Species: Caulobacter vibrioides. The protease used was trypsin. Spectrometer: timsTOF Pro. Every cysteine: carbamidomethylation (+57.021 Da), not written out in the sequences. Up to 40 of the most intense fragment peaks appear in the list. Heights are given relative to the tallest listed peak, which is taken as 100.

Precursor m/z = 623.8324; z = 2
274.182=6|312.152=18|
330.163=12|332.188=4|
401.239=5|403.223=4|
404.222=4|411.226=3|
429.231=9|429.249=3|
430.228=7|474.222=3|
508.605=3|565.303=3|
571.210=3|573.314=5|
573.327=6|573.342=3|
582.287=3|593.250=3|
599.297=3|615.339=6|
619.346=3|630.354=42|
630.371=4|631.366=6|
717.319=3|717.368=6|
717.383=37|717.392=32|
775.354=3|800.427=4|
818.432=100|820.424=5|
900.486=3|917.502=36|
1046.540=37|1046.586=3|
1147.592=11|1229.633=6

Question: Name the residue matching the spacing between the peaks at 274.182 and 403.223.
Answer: They sit 129.041 apart, and that matches glutamate (E) (residue mass 129.043).

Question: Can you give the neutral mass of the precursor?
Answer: Applying (m/z − 1.00728) × 2 yields 1245.650 Da.

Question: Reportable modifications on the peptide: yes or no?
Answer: Negative.

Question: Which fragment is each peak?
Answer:
| m/z | ion |
|---|---|
| 274.18 | y2 |
| 403.22 | y3 |
| 573.34 | y5 |
| 630.35 | y6 |
| 717.39 | y7 |
| 818.43 | y8 |
| 917.50 | y9 |
| 1046.54 | y10 |
| 1147.59 | y11 |
| 330.16 | b3 |
| 429.23 | b4 |
| 800.43 | y8-H2O |
| 900.49 | y9-NH3 |
| 565.30 | y11-H2O^2+ |
| 312.15 | b3-H2O |
| 411.23 | b4-H2O |
| 599.30 | b6-H2O |
| 401.24 | a4 |

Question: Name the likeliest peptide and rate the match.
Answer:
1) VTEVTSGGIEVR 99%

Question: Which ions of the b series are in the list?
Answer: b3 and b4.

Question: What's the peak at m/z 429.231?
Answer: The peak at m/z 429.231 belongs to b4, i.e. the first 4 residues (VTEV), charge 1+.